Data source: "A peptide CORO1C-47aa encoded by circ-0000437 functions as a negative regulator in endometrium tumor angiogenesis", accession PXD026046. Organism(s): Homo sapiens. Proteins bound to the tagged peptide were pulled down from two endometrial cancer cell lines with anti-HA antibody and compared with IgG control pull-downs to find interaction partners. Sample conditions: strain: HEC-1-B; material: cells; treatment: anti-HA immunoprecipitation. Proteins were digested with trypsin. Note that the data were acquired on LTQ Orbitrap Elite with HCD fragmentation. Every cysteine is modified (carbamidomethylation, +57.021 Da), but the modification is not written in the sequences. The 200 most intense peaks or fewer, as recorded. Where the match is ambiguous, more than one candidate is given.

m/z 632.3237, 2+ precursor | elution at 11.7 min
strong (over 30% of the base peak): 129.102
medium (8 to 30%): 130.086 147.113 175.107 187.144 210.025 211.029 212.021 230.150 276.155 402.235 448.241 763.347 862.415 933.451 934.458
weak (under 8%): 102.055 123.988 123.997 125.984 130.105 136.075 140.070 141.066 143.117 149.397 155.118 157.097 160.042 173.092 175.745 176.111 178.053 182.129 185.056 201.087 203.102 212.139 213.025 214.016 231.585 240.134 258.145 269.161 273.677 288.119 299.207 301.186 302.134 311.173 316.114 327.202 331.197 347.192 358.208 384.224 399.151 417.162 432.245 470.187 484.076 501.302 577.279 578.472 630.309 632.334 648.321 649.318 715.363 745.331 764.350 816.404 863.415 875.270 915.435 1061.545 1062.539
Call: TTKAVDAETAEK - 99%
Error: -2.0 ppm
Bond coverage: 10 of 11
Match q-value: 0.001
Protein: Immunoglobulin G-binding protein G (spg, P06654)
Taxon: Streptococcus sp.
Neutral mass: 1262.633 Da
Cleavage: one end was not made by the enzyme
Stretches of unproven order: none
Fragment matches:
y1-18 129.102
y7 763.347
y9 933.451
a2 175.107
y1-17 130.086
y8 862.415
b4 402.235
y4 448.241
y9+i 934.458
y2 276.155
y1 147.113
y6 648.321
b2 203.102
y7+i 764.350
y2-18 258.145
y10 1061.545
b4-18 384.224
y3 347.192
b3 331.197
y5 577.279
y1-18+i 130.105
AET internal 302.134
y8+i 863.415
KAV internal 299.207
imm E 102.055
TKA internal 301.186
DAET internal 417.162
y7-18 745.331
b8 816.404
b5 501.302
DAE internal 316.114
y9-18 915.435
y6-18 630.309
a2+i 176.111